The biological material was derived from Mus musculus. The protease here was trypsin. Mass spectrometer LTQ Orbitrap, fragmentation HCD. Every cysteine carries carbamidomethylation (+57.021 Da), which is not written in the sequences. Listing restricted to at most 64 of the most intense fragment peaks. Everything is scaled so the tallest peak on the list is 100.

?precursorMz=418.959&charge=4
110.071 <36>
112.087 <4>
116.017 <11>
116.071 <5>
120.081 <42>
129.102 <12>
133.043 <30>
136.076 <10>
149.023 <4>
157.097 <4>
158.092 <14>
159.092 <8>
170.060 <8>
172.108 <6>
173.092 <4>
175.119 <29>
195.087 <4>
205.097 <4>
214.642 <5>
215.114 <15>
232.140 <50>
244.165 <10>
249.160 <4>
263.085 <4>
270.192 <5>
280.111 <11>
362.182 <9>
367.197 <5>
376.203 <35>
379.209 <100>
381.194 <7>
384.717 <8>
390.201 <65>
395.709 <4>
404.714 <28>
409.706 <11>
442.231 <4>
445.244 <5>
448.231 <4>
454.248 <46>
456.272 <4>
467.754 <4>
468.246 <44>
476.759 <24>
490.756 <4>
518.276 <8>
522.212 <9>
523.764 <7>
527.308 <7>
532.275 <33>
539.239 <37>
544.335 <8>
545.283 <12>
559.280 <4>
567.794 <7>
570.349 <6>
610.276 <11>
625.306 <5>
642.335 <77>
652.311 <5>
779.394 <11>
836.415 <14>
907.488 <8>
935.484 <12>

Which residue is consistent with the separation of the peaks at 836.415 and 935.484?
Subtraction gives 99.069, which matches the residue mass of valine (V) (99.068).

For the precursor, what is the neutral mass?
That works out to 1671.807 Da: (m/z − 1.00728) × 4.

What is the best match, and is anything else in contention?
* RLWADHGVQACFGR (confidence 99%)

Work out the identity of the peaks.
ion	m/z
imm(H)	110.071
imm(R-NH3)	112.087
imm(F)	120.081
int GV-CO	129.102
imm(C(cam))	133.043
int GV	157.097
y1-NH3	158.092
imm(W)	159.092
y1	175.119
int HG	195.087
int FG	205.097
y2-NH3	215.114
y2	232.140
b2	270.192
y3-NH3	362.182
y3	379.209
b6-H2O(2+)	381.194
b6(2+)	390.201
b7-H2O(2+)	409.706
b3	456.272
b8(2+)	468.246
y4-NH3	522.212
b9-NH3(2+)	523.764
b4	527.308
b9(2+)	532.275
y4	539.239
b10-NH3(2+)	559.280
b10(2+)	567.794
y5	610.276
b5-NH3	625.306
b5	642.335
b6	779.394
b7	836.415
a8	907.488
b8	935.484

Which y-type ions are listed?
y1, y2, y3, y4 and y5.

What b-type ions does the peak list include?
b2, b3, b4, b5, b6, b7, b8, b9 and b10.

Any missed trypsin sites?
Uncut after R1; total 1.

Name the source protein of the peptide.
Guanine nucleotide-binding protein G(i) subunit alpha-2 (Gnai2, P08752), residues 130 to 143.